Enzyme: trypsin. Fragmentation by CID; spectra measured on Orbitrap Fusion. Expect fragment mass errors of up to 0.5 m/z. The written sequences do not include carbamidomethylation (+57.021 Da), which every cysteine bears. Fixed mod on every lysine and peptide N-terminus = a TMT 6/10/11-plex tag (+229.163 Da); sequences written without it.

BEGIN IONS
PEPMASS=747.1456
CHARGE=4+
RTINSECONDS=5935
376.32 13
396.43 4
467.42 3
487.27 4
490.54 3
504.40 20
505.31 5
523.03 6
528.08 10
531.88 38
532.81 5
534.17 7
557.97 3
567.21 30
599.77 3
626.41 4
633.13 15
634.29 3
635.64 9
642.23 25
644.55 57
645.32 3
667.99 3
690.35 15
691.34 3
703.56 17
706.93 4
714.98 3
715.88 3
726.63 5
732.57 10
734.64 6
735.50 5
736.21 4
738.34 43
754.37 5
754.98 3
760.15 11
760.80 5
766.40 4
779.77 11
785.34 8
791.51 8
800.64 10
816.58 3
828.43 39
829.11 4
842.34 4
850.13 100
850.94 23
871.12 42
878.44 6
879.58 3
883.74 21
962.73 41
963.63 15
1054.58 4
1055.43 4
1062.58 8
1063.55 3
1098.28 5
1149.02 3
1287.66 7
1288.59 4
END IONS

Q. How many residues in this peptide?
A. The peptide has 22 residues.

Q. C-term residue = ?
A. Lysine [K].

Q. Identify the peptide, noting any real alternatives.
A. RENFCNIHVSLVPQPSSTGEQK
Match confidence: high, 99%

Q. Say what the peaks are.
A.
850.13,b12 2+
644.55,y10 2+
871.12,b21 3+
962.73,b14 2+
828.43,b20 3+
531.88,y8 2+
567.21,b12 3+
642.23,b14 3+
504.40,y2
703.56,b16 3+
690.35,y4
376.32,y1
800.64,b11 2+
732.57,b17 3+
1062.58,y8
791.51,y5
1287.66,y10
878.44,y6
1098.28,b17 2+
505.31,y2 isotope
1288.59,y10 isotope
1054.58,b16 2+
691.34,y4 isotope
879.58,y6 isotope
1063.55,y8 isotope

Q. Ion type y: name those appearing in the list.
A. y1, y2, y4, y5, y6, y8 and y10.

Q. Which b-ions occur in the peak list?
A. b11, b12, b14, b16, b17, b20 and b21.

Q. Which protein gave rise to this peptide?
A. CTP synthase 1 (CTPS1, P17812), residues 172 to 193.